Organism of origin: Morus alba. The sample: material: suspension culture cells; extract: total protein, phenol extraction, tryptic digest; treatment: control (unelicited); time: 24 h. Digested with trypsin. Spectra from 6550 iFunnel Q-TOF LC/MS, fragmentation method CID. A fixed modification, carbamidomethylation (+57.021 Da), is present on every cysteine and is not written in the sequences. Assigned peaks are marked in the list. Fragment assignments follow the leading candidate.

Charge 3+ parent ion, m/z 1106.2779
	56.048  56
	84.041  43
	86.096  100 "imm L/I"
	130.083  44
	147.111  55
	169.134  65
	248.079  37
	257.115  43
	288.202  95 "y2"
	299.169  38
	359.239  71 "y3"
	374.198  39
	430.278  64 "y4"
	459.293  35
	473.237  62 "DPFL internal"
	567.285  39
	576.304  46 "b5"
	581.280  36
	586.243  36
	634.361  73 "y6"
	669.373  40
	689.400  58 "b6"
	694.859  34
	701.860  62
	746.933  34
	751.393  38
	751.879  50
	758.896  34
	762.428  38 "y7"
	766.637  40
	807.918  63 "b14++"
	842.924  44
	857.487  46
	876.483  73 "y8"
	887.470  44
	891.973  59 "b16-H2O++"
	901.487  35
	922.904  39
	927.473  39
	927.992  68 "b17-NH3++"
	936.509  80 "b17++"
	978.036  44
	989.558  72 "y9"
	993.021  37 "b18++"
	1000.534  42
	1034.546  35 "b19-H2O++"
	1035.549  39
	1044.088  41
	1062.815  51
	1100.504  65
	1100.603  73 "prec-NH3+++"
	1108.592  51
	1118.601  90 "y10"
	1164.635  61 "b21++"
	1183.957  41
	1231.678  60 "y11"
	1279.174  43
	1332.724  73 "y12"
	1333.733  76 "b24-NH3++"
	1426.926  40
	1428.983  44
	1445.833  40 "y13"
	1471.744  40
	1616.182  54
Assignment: IPEVHIPEDPFLQVVSALTIEINQGFAALR
How sure: highly likely, 90%
Share of listed intensity explained: 47%; Protein match: Reticulon-like protein (L484_022471, W9REA6); Observed mass: 3315.812 Da